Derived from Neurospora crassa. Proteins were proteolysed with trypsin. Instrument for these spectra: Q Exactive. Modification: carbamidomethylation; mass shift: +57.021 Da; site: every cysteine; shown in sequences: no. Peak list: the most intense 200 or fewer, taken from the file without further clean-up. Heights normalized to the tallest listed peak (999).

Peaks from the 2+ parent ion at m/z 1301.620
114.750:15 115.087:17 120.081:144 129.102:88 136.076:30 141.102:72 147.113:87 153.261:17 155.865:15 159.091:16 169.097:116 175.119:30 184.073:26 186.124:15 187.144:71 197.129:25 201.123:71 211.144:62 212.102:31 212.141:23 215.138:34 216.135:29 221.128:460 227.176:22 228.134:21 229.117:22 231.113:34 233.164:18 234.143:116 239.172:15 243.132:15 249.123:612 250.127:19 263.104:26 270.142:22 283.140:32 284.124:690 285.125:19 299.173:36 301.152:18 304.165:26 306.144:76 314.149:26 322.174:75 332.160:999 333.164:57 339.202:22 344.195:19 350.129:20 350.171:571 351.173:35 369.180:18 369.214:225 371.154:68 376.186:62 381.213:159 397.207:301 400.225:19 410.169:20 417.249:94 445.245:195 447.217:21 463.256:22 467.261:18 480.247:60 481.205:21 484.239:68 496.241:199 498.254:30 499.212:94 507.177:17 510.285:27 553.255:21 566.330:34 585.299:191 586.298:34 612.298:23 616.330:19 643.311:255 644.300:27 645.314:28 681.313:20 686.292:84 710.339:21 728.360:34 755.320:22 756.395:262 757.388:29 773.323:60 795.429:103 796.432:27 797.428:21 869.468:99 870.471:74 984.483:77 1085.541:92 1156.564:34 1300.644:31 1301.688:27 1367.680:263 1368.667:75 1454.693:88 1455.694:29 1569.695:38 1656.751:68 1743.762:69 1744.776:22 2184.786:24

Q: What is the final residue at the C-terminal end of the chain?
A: Residue: lysine (K).

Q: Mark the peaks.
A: 120.081 (imm F); 129.102 (y1-H2O); 141.102 (int(PA-CO)); 147.113 (y1); 169.097 (int(PA)); 187.144 (int(TL-CO)); 197.129 (int(TL-H2O)); 201.123 (int(IS)); 211.144 (int(LP)); 212.102 (int(PN)); 215.138 (int(TL)); 216.135 (y2-H2O); 221.128 (a2); 227.176 (int(IL)); 229.117 (int(DI)); 231.113 (b2-H2O); 234.143 (y2); 249.123 (b2); 250.127 (b2 isotope); 263.104 (int(FD)); 283.140 (int(PNA)); 284.124 (int(PAD)); 285.125 (int(PAD) isotope); 322.174 (a3); 332.160 (b3-H2O); 333.164 (b3-H2O isotope); 350.171 (b3); 351.173 (b3 isotope); 376.186 (int(LFD)); 381.213 (y3); 397.207 (int(LPAD)); 410.169 (int(FDF)); 445.245 (b4-H2O); 463.256 (b4); 484.239 (int(PADIS)); 496.241 (y4); 499.212 (int(PNATD)); 612.298 (int(PNATDI)); 643.311 (y5); 728.360 (b7-H2O); 756.395 (y6); 869.468 (y7); 870.471 (y7 isotope); 984.483 (y8); 1085.541 (y9); 1367.680 (y12); 1454.693 (y13); 1455.694 (y13 isotope); 1656.751 (y15)

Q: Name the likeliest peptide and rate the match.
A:
1. TFTLPADISSDSPNATDILFDFSK: 90%

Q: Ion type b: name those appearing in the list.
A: b2, b3 and b4.

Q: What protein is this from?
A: Glucose-6-phosphate isomerase (pgi-1, Q7S986), residues 43 to 66.

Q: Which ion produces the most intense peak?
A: Ion: b3-H2O. m/z: 332.160. Corresponds to the first 3 residues (TFT), charge 1+ after loss of water.